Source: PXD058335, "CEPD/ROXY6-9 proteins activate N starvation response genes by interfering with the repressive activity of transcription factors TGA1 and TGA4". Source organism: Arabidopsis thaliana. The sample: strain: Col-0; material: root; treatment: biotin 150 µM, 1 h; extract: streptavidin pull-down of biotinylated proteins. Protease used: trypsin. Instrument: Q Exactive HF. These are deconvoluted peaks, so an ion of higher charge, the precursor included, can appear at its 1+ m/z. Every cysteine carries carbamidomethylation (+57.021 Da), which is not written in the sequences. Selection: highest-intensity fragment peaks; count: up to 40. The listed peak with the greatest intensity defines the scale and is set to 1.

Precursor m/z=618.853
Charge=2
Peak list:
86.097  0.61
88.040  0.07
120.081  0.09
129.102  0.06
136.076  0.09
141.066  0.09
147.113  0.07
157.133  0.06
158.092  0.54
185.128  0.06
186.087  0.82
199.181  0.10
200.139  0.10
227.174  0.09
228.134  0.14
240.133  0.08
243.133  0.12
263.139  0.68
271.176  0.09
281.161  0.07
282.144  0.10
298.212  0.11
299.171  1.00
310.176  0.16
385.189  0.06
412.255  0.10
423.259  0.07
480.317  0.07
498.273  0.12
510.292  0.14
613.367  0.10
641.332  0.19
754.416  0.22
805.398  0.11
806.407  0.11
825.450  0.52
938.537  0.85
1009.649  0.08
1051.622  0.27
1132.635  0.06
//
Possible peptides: {"NAILAIMSIYK": 0.99}
PTMs: none
Elemental formula: C57H97N13O15S
Bond coverage: 9 of 10
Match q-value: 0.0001
Fragment ions:
86.097	immonium L/I
129.102	y1-H2O
136.076	immonium Y
147.113	y1
157.133	int AI-CO
158.092	a2
185.128	int AI
186.087	b2
199.181	int IL-CO
227.174	int IL
271.176	a3
281.161	b3-H2O
282.144	b3-NH3
298.212	int AIL
299.171	b3
310.176	y2
412.255	b4
423.259	y3
510.292	y4
641.332	y5
754.416	y6
825.450	y7
938.537	y8
1051.622	y9